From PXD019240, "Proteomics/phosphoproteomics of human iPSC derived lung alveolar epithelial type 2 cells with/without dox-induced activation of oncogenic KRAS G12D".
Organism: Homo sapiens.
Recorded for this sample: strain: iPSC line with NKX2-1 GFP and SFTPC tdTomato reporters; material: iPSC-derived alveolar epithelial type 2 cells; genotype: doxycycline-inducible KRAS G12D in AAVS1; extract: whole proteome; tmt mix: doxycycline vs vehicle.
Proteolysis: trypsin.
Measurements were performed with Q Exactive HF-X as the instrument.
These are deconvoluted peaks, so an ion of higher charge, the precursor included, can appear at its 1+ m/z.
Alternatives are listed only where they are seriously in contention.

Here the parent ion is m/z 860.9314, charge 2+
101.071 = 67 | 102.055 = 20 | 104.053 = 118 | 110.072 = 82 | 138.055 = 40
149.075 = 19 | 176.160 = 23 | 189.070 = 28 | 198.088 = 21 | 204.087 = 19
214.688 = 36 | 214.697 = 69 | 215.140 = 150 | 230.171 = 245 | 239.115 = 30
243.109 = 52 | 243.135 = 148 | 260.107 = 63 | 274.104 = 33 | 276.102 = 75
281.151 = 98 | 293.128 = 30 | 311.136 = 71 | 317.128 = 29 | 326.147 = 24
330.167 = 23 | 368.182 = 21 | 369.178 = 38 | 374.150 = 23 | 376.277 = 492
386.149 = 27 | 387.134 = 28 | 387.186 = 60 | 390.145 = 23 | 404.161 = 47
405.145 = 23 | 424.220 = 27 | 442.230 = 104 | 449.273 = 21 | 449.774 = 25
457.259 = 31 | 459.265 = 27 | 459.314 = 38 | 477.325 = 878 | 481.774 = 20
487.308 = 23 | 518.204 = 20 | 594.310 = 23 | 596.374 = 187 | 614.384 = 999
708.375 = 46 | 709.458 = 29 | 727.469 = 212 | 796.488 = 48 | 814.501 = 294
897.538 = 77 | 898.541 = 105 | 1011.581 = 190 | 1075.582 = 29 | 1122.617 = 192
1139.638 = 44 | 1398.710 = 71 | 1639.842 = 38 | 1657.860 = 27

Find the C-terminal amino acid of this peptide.
K (lysine).

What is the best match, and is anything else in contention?
LESGMQNM(ox)SIHTK(tmt) - high; else LESGM(ox)QNMSIHTK(tmt) - very low
The fragments leave the site open.

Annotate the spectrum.
101.071 [immonium Q] | 102.055 [immonium E] | 104.053 [immonium M] | 110.072 [immonium H] | 189.070 [GM internal] | 215.140 [a2] | 230.171 [intact tag] | 239.115 [HT internal] | 243.109 [QN internal] | 243.135 [b2] | 260.107 [MQ internal] | 274.104 [ESG internal] | 276.102 [SGM internal] | 317.128 [GMQ internal] | 330.167 [b3] | 369.178 [b4-18] | 374.150 [MQN internal] | 376.277 [y1] | 387.186 [b4] | 390.145 [QNM(ox) internal] | 404.161 [SGMQ internal] | 405.145 [ESGM internal] | 459.314 [y2-18] | 477.325 [y2] | 596.374 [y3-18] | 614.384 [y3] | 709.458 [y4-18] | 727.469 [y4] | 796.488 [y5-18] | 814.501 [y5] | 897.538 [y6-64] | 1011.581 [y7-64] | 1075.582 [y7] | 1139.638 [y8-64]

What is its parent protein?
Keratin, type II cytoskeletal 8 (KRT8, P05787), residues 402 to 414.

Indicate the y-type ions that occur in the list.
y1, y2, y3, y4, y5 and y7.